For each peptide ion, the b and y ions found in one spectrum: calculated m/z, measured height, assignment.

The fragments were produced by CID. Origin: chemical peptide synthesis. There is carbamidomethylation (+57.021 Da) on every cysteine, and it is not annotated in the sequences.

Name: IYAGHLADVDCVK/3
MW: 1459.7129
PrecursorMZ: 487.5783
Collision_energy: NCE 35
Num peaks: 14
277.155 15 b(2)
328.182 1 b(6)^2
363.700 1 b(7)^2
421.214 1 b(8)^2
460.231 1 y(8)^2
521.239 3 y(4)
528.761 4 y(9)^2
542.272 3 b(5)
557.271 17 y(10)^2
592.790 100 y(11)^2
620.307 2 y(5)
674.322 34 y(12)^2
735.334 4 y(6)
806.371 4 y(7)

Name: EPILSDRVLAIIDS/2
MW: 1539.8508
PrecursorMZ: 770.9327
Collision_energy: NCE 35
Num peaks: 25
227.103 2 b(2)
340.187 3 b(3)
406.219 7 b(7)^2
447.245 10 y(4)
453.271 5 b(4)
455.753 7 b(8)^2
501.285 2 y(9)^2
512.295 12 b(9)^2
518.282 48 y(5)
540.303 2 b(5)
601.343 3 y(11)^2
631.366 17 y(6)
655.330 5 b(6)
657.885 3 y(12)^2
660.898 5 b(12)^2
706.411 5 y(13)^2
730.435 7 y(7)
811.431 5 b(7)
886.536 8 y(8)
910.499 32 b(8)
1001.563 13 y(9)
1023.583 100 b(9)
1088.595 27 y(10)
1201.679 13 y(11)
1314.763 3 y(12)

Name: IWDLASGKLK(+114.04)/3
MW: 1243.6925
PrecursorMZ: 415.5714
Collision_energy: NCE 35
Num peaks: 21
187.624 5 y(2)^2
251.671 1 y(3)^2
261.156 8 y(1)
280.182 6 y(4)^2
300.171 69 b(2)
323.698 64 y(5)^2
359.216 10 y(6)^2
374.240 7 y(2)
436.237 2 b(8)^2
473.272 44 y(8)^2
492.779 2 b(9)^2
502.335 8 y(3)
528.282 33 b(4)
559.356 26 y(4)
566.311 100 y(9)^2
599.319 26 b(5)
646.388 50 y(5)
686.351 1 b(6)
717.425 18 y(6)
830.509 1 y(7)
871.467 1 b(8)

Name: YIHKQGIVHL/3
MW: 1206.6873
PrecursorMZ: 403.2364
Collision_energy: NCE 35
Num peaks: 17
132.102 4 y(1)
184.618 1 y(3)^2
269.161 3 y(2)
277.155 7 b(2)
333.700 2 y(6)^2
335.687 2 b(5)^2
364.198 1 b(6)^2
368.229 3 y(3)
397.748 14 y(7)^2
414.214 3 b(3)
420.740 2 b(7)^2
466.277 100 y(8)^2
470.274 1 b(8)^2
522.819 8 y(9)^2
538.335 26 y(5)
542.309 3 b(4)
666.393 1 y(6)

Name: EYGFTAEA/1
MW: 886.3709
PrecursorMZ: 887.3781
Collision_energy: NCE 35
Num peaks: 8
391.182 5 y(4)
497.203 4 b(4)
538.251 3 y(5)
595.272 11 y(6)
598.251 14 b(5)
669.288 50 b(6)
758.336 1 y(7)
798.330 100 b(7)

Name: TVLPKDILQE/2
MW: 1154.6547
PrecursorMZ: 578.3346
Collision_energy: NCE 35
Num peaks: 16
201.123 32 b(2)
276.119 8 y(2)
314.207 33 b(3)
389.203 3 y(3)
421.735 4 y(7)^2
440.779 2 b(8)^2
478.277 71 y(8)^2
504.808 34 b(9)^2
539.355 2 b(5)
654.382 1 b(6)
745.409 2 y(6)
767.466 7 b(7)
842.462 100 y(7)
880.550 23 b(8)
955.546 45 y(8)
1008.609 14 b(9)

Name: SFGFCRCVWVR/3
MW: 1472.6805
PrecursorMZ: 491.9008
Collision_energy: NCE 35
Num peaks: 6
235.108 8 b(2)
460.267 4 y(3)
507.718 2 b(8)^2
518.252 5 y(7)^2
591.787 5 y(8)^2
620.297 100 y(9)^2

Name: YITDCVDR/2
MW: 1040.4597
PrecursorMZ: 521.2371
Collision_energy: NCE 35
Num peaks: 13
175.119 1 y(1)
277.155 23 b(2)
290.146 2 y(2)
378.202 4 b(3)
383.163 3 y(6)^2
389.214 2 y(3)
493.229 4 b(4)
549.245 6 y(4)
664.272 9 y(5)
752.328 1 b(6)
765.320 100 y(6)
867.355 2 b(7)
878.404 2 y(7)